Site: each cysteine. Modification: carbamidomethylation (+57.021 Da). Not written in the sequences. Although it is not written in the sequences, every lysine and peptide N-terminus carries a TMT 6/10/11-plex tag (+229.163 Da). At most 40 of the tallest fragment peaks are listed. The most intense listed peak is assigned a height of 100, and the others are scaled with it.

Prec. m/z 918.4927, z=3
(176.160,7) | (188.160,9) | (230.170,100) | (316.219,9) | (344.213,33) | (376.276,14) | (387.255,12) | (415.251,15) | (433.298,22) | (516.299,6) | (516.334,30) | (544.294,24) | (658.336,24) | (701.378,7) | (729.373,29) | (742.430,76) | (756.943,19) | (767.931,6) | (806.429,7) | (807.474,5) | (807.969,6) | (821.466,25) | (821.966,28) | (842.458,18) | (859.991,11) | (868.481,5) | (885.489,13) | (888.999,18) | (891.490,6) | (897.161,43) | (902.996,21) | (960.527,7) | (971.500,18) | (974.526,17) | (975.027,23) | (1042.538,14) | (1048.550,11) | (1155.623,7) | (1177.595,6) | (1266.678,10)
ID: NAENAIEALKEYE(+14.02)PEM(+15.99)GK
P(correct): 0.80
Could also be: NAENAIEALKEYE(+14.02)P(+15.99)EMGK, probability 0.10
The doubt is over which residue is modified.
Interpreted peaks, assuming the first:
230.170 → cleaved tag
316.219 → a1
344.213 → b1
376.276 → y1
387.255 → a2
415.251 → b2
433.298 → y2
516.299 → a3
516.334 → y3-CH4SO
544.294 → b3
658.336 → b4
701.378 → a5
729.373 → b5
742.430 → y5-CH4SO
756.943 → b10^2
806.429 → y5
821.466 → b11^2
821.966 → b11^2 M+1
842.458 → b6
885.489 → y6-CH4SO
897.161 → precursor-CH4SO^3
902.996 → b12^2
971.500 → b7
974.526 → b13^2
975.027 → b13^2 M+1
1042.538 → b8
1048.550 → y7-CH4SO
1155.623 → b9
1177.595 → y8-CH4SO

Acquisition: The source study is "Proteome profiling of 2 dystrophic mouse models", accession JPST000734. This one is from Mus musculus. Experimental condition: strain: C57BL/6 background; material: tibialis anterior muscle; health: mixed: healthy and Duchenne muscular dystrophy models; time: 16 weeks of age; multiplexed genotypes: wild type, mdx, mdx52 (3 mice each); fraction: IEF fraction 50. The peptides come from proteins digested with trypsin. Precursors were fragmented using HCD; instrument: Q Exactive.